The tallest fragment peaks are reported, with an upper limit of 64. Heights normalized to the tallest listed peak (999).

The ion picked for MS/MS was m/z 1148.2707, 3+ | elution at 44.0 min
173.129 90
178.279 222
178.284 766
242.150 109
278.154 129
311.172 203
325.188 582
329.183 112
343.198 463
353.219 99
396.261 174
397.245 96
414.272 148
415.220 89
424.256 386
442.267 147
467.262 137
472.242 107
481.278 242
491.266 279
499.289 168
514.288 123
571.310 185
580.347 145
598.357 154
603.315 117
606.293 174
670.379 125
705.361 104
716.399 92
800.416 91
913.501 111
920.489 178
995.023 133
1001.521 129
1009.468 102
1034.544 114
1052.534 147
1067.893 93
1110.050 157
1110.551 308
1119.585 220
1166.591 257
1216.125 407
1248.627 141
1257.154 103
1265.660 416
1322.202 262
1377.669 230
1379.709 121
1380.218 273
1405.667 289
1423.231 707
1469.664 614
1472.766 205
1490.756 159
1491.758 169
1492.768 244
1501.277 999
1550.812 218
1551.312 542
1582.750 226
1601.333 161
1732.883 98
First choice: AGITVGVSDIVVLDDKQEILEEAQSKVDNVMK
P(correct): 0.99
Other possibilities: none
Modifications: none; Formula: C148H252N38O53S; Calculated mass: 3441.7913 Da; Precursor mass error: -0.3 ppm; Matched intensity: 72%; Bonds covered: 23 of 31; Observed mass: 3441.790 Da
Interpreted peaks:
1501.277  y27++
1423.231  y25++
325.188  b4-H2O+
1551.312  y28++ isotope
343.198  b4+
1265.660  y22++
1216.125  y21++
424.256  b5-H2O+
1110.551  y19++ isotope
491.266  y4+
1380.218  y24++ isotope
1322.202  y23++
1166.591  y20++
1492.768  y27-NH3++
481.278  b6-H2O+
1377.669  y12+
1119.585  y10+
1550.812  y28++
1472.766  y26++
920.489  y8+
606.293  y5+
1491.758  y13+ isotope
499.289  b6+
1601.333  y29++
1490.756  y13+
1110.050  y19++
598.357  b7+
414.272  a5+
442.267  b5+
1052.534  y18++
580.347  b7-H2O+
1248.627  y11+
995.023  y17++
278.154  y2+
1379.709  y24++
913.501  b10+
242.150  b3+
472.242  int(LDDK)
705.361  y6+
1257.154  y22-NH3++
1732.883  y15+
1067.893  y29+++
800.416  b9+
415.220  int(VSDI)

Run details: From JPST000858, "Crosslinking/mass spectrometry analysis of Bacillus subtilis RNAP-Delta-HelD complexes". Experimental condition: organism: Bacillus subtilis; material: purified RNA polymerase complex; genotype: RNAP from helD and rpoE (delta) deletion strain; treatment: HelD added; extract: SEC-enriched crosslinked peptides; fraction: SEC fraction 5. For digestion, trypsin was used. Mass spectrometer used: Orbitrap Fusion Lumos.